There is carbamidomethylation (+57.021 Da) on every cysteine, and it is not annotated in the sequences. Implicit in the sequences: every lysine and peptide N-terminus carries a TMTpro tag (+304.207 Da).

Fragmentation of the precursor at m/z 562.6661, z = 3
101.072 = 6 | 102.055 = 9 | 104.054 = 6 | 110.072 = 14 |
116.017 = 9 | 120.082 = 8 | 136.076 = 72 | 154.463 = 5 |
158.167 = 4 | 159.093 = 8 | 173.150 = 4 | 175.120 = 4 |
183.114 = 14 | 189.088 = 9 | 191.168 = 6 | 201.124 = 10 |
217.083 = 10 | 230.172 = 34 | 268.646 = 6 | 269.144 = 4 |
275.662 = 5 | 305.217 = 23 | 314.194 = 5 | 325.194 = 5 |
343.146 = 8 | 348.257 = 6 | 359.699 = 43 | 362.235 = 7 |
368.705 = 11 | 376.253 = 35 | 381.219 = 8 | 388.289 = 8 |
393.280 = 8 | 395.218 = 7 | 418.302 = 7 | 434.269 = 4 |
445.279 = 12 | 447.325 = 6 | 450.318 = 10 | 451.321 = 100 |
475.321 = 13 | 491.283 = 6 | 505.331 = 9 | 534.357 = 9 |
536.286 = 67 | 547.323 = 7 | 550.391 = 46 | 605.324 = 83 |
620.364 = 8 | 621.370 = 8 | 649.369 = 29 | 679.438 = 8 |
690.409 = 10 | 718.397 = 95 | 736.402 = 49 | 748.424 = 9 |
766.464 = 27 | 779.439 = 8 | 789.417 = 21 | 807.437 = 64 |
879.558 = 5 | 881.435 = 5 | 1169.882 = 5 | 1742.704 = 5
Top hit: ACLSALSEVK - high, 99%
Modifications: only the fixed ones
Molecular formula: C61[13C]14H130N14[15N]4O22S
Monoisotopic mass: 1684.9679 Da
Mass error: +5.1 ppm
Bond coverage: 9 of 9
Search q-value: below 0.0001
Protein: Phosphatidylinositol 4-kinase alpha (Pi4ka, E9Q3L2)
Neutral mass: 1684.976 Da
Ions assigned: 451.321 y1, 550.391 y2, 679.438 y3, 766.464 y4, 879.558 y5, 376.253 b1, 536.286 b2, 649.369 b3, 736.402 b4, 807.437 b5, 718.397 b4-H2O, 348.257 a1, 621.370 a3, 779.439 a5, 183.114 LS-H2O internal, 189.088 SE-CO internal, 201.124 LS internal, 217.083 SE internal, 102.055 imm E, 305.217 tag ion

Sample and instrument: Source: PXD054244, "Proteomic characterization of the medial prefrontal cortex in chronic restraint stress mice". The sample originates from Mus musculus. Sample conditions: material: medial prefrontal cortex. The proteins underwent trypsin digestion. MS used: Orbitrap Fusion Lumos.